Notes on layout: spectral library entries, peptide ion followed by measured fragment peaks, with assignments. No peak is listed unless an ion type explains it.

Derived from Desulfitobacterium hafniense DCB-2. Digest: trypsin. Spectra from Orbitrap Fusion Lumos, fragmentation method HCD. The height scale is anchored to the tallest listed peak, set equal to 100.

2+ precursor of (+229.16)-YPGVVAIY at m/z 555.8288
> 136.077 ... 22.8 = immonium Y
> 155.083 ... 2.6 = int(PG)
> 157.135 ... 8.2 = int(AI-CO)
> 182.082 ... 8.4 = y1
> 185.130 ... 1.5 = int(AI)
> 230.172 ... 19.9 = tag ion
> 254.151 ... 2.7 = int(PGV)
> 295.168 ... 3.0 = y2
> 365.241 ... 7.7 = a1
> 393.237 ... 31.9 = b1
> 424.259 ... 2.2 = int(PGVVA)
> 547.312 ... 32.4 = b3
> 618.386 ... 24.6 = a4
> 646.381 ... 100.0 = b4
> 717.455 ... 7.5 = a5
> 745.450 ... 44.9 = b5
> 788.495 ... 3.4 = a6
> 816.487 ... 30.8 = b6
Conf.: confident

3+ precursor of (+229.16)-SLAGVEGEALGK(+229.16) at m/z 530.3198
> 102.056 ... 15.4 = immonium E
> 159.078 ... 3.7 = int(EG-CO)
> 169.062 ... 4.1 = int(EG-H2O)
> 187.073 ... 15.5 = int(EG)
> 201.088 ... 3.8 = int(EA)
> 201.125 ... 11.2 = int(VE-CO)
> 229.120 ... 6.0 = int(VE)
> 230.172 ... 34.4 = tag ion
> 317.205 ... 4.9 = b1
> 376.279 ... 64.3 = y1
> 393.735 ... 3.3 = y6-NH3(2+)
> 430.290 ... 9.1 = b2
> 433.301 ... 100.0 = y2
> 473.333 ... 80.6 = a3
> 501.328 ... 14.4 = b3
> 546.386 ... 32.3 = y3
> 558.350 ... 58.3 = b4
> 617.424 ... 15.8 = y4
> 629.424 ... 13.6 = a5
> 657.419 ... 44.6 = b5
> 786.463 ... 24.2 = b6
> 803.490 ... 4.2 = y6
> 843.485 ... 25.5 = b7
> 944.533 ... 5.5 = a8
> 972.528 ... 18.7 = b8
> 1043.567 ... 8.9 = b9
Conf.: confident

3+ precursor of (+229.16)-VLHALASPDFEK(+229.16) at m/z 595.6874
> 110.072 ... 24.0 = immonium H
> 120.082 ... 2.7 = immonium F
> 157.099 ... 2.5 = int(SP-CO)
> 157.135 ... 2.9 = int(AL-CO)
> 159.078 ... 1.5 = int(AS)
> 185.094 ... 6.7 = int(SP)
> 185.130 ... 3.0 = int(AL)
> 209.105 ... 1.4 = int(HA)
> 213.089 ... 13.3 = int(PD)
> 230.172 ... 19.3 = tag ion
> 282.111 ... 1.3 = int(SPD-H2O)
> 290.197 ... 100.0 = b3(2+)
> 300.122 ... 4.1 = int(SPD)
> 301.247 ... 5.1 = a1
> 322.191 ... 2.1 = int(LHA)
> 325.716 ... 56.9 = b4(2+)
> 329.242 ... 15.5 = b1
> 360.159 ... 2.5 = int(PDF)
> 376.280 ... 24.3 = y1
> 382.259 ... 13.0 = b5(2+)
> 414.332 ... 2.9 = a2
> 417.778 ... 5.2 = b6(2+)
> 432.741 ... 5.2 = y5(2+)
> 442.327 ... 58.9 = b2
> 452.289 ... 3.7 = b7-H2O(2+)
> 461.294 ... 1.4 = b7(2+)
> 487.313 ... 3.1 = y2-H2O
> 489.203 ... 1.3 = int(PDFE)
> 505.324 ... 21.1 = y2
> 551.393 ... 7.2 = a3
> 579.388 ... 31.2 = b3
> 622.431 ... 3.2 = a4
> 650.426 ... 27.2 = b4
> 652.394 ... 37.7 = y3
> 735.516 ... 1.8 = a5
> 749.411 ... 2.3 = y4-H2O
> 750.400 ... 1.2 = y4-NH3
> 763.511 ... 11.9 = b5
> 767.422 ... 26.8 = y4
> 834.548 ... 6.8 = b6
> 846.465 ... 1.4 = y5-H2O
> 864.475 ... 35.5 = y5
> 893.586 ... 1.3 = a7
> 903.571 ... 3.4 = b7-H2O
> 921.581 ... 1.9 = b7
> 933.496 ... 1.2 = y6-H2O
> 951.508 ... 11.5 = y6
> 1004.535 ... 1.4 = y7-H2O
> 1022.546 ... 8.0 = y7
> 1135.631 ... 1.1 = y8
> 1136.634 ... 1.3 = y8 isotope
Conf.: confident

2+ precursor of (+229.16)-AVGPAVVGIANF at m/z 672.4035
> 120.082 ... 10.4 = immonium F
> 230.172 ... 25.4 = tag ion
> 280.132 ... 6.2 = y2
> 301.210 ... 21.8 = b1
> 400.279 ... 18.2 = b2
> 457.301 ... 21.2 = b3
> 554.352 ... 7.9 = b4
> 597.397 ... 14.7 = a5
> 625.393 ... 100.0 = b5
> 696.467 ... 20.3 = a6
> 724.462 ... 97.1 = b6
> 823.531 ... 23.5 = b7
> 880.553 ... 79.2 = b8
Conf.: confident